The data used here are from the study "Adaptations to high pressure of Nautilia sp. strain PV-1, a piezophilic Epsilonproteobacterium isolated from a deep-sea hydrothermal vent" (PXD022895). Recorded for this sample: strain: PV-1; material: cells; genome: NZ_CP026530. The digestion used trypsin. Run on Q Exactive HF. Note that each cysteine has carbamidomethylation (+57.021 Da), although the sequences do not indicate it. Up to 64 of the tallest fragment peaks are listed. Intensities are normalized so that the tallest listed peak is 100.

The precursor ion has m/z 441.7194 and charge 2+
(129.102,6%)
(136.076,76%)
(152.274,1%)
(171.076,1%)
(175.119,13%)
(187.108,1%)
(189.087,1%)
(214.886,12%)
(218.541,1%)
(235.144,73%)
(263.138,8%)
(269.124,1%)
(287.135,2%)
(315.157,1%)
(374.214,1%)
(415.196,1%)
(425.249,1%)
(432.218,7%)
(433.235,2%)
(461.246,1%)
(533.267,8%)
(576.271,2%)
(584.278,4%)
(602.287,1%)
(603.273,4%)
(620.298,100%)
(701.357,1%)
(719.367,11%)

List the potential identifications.
YVSTGAER
Posterior probability: 0.99

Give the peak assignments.
175.12: y1, 432.22: y4, 533.27: y5, 620.30: y6, 719.37: y7, 263.14: b2, 287.14: y2-NH3, 415.20: y4-NH3, 602.29: y6-H2O, 603.27: y6-NH3, 701.36: y7-H2O, 235.14: a2, 171.08: int. ST-H2O, 187.11: int. VS, 189.09: int. ST, 136.08: Y immonium